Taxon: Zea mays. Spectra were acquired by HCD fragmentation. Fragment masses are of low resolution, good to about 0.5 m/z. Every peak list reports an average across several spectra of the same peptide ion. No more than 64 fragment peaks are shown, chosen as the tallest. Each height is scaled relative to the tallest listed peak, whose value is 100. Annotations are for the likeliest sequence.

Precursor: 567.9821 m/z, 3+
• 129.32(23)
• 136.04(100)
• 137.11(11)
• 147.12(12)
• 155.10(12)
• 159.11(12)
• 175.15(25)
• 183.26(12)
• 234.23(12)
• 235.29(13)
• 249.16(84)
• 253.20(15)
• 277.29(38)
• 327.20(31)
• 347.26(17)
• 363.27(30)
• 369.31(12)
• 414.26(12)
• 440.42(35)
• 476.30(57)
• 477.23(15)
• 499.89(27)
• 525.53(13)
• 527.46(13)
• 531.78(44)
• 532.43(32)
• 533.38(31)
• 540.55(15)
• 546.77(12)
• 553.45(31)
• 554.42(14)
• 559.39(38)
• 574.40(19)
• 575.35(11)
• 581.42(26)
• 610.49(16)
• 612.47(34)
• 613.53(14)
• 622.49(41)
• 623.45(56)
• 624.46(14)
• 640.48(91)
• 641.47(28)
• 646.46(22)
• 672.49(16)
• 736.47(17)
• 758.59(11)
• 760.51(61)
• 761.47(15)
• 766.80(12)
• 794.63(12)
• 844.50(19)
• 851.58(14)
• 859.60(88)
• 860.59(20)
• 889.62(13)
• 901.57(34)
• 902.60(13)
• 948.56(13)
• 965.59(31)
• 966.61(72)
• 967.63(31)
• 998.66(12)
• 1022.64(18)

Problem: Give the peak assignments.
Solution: 175.15 -> y1, 363.27 -> y3, 476.30 -> y4, 623.45 -> y5, 736.47 -> y6, 965.59 -> y9, 531.78 -> y10^2+, 369.31 -> b3, 440.42 -> b4, 553.45 -> b5, 277.29 -> b5^2+, 640.48 -> b6, 794.63 -> b8, 966.61 -> b10, 540.55 -> b11^2+, 253.20 -> b2-17, 622.49 -> b6-18, 851.58 -> b9 or y7, 948.56 -> b10-18 or y9-17, 477.23 -> y4 M+1, 554.42 -> b5 M+1, 624.46 -> y5 M+1, 641.47 -> b6 M+1, 967.63 -> b10 M+1

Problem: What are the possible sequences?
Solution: LRVALSPGGDLM(+15.99)LTSR, probability 0.99

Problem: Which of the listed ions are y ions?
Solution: y1, y3, y4, y5, y6, y9 and y10.

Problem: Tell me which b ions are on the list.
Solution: b3, b4, b5, b6, b8, b10 and b11.

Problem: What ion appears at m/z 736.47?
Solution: The signal at m/z 736.47 is annotated y6: the last 6 residues (LMLTSR), charge 1+.